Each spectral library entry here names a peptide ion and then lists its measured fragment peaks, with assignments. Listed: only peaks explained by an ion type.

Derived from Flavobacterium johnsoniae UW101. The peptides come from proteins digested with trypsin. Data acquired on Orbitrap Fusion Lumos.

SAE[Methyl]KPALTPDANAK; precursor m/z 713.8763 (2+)
* [129.101,541] = y1-18
* [130.085,18] = y1-17
* [131.081,27] = a2
* [141.101,11] = internal PA-28
* [147.112,34] = y1
* [159.075,28] = b2
* [169.096,36] = internal PA
* [213.086,20] = internal PD
* [218.149,44] = y2
* [254.149,376] = internal E[Methyl]K-18
* [272.159,70] = internal E[Methyl]K
* [282.180,47] = internal PAL
* [284.123,35] = b3-18
* [302.133,120] = b3
* [315.165,21] = y3-17
* [332.192,42] = y3
* [343.196,12] = internal AE[Methyl]K
* [383.227,65] = internal PALT
* [386.202,14] = y4-17
* [398.165,47] = internal PDAN
* [403.228,131] = y4
* [410.275,14] = internal KPAL
* [430.228,14] = b4
* [469.202,49] = internal PDANA
* [499.267,22] = y10^2+
* [518.255,13] = y5
* [527.280,22] = b5
* [554.806,12] = y11-17^2+
* [563.314,43] = y11^2+
* [595.306,36] = internal PALTPD
* [597.296,28] = y6-18
* [598.281,54] = y6-17
* [615.307,429] = y6
* [698.343,14] = y7-18
* [699.331,15] = y7-17
* [711.400,23] = b7
* [716.354,156] = y7
* [794.435,19] = b8-18
* [812.445,48] = b8
* [829.437,81] = y8
* [900.474,83] = y9
* [979.516,74] = y10-18
* [980.508,77] = y10-17
* [997.526,999] = y10
* [1024.525,18] = b10
* [1095.563,12] = b11
* [1125.619,40] = y11
Estimated probability: 90%

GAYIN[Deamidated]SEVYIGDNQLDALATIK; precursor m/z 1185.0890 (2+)
* [171.112,81] = internal IG
* [217.080,84] = internal SE
* [229.117,103] = internal IN[Deamidated]
* [243.108,117] = internal NQ
* [249.158,348] = internal YI-28
* [260.195,200] = y2
* [277.153,261] = internal YI
* [292.128,879] = b3
* [300.153,114] = internal LDA
* [314.097,102] = internal N[Deamidated]SE-18
* [316.149,204] = internal IN[Deamidated]S
* [332.107,86] = internal N[Deamidated]SE
* [356.190,105] = internal NQL
* [357.177,88] = internal QLD
* [361.243,361] = y3
* [377.217,172] = a4
* [392.179,219] = internal YIN[Deamidated]
* [405.211,231] = b4
* [414.269,110] = y4-18
* [415.154,118] = internal GDNQ
* [431.174,112] = internal N[Deamidated]SEV
* [432.279,559] = y4
* [471.216,102] = internal DNQL
* [520.237,131] = b5
* [545.363,357] = y5
* [589.258,195] = b6-18
* [607.268,136] = b6
* [616.399,568] = y6
* [718.299,140] = b7-18
* [731.426,387] = y7
* [736.308,106] = b7
* [817.369,147] = b8-18
* [844.509,260] = y8
* [972.566,163] = y9
* [1086.608,290] = y10
* [1240.642,110] = y12-18
* [1241.630,148] = y12-17
* [1258.651,999] = y12
* [1371.739,372] = y13
* [1534.801,328] = y14
* [1535.798,382] = y14 13C
* [1633.873,126] = y15
Estimated probability: 99%